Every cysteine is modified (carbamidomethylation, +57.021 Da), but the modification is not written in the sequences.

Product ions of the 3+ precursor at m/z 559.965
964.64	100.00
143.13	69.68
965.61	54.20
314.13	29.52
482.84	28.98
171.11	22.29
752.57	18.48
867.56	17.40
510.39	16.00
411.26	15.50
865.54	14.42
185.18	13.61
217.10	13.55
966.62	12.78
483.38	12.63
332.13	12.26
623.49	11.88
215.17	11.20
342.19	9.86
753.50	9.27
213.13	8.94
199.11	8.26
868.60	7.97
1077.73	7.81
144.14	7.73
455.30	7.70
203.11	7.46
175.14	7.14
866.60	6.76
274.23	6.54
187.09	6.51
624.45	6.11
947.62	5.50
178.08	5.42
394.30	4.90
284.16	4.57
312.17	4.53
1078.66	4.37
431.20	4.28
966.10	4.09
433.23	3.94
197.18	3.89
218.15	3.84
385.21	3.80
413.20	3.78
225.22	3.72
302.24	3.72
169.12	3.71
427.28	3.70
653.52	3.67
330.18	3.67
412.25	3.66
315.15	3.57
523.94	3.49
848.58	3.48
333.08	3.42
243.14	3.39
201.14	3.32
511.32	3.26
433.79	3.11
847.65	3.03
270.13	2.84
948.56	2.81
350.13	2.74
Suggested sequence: GLVDSELPDELVHRV
Confidence: 99%
Modifications: none; Molecular formula: C73H120N20O25; Theoretical neutral mass: 1676.8733 Da; Cleavages seen: 10 of 14
Peaks accounted for: 964.64 y8, 143.13 a2, 965.61 y8 M+1, 482.84 y8^2, 171.11 b2, 752.57 y6, 867.56 y7, 510.39 y4, 411.26 y3, 623.49 y5, 753.50 y6 M+1, 868.60 y7 M+1, 1077.73 y9, 274.23 y2, 624.45 y5 M+1, 947.62 y8-NH3, 394.30 y3-NH3, 1078.66 y9 M+1, 385.21 b4, 412.25 y3 M+1, 511.32 y4 M+1, 948.56 y8-NH3 M+1

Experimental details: The digestion used trypsin. MS2 fragmentation method: HCD. Fragment masses are of low resolution, good to about 0.5 m/z.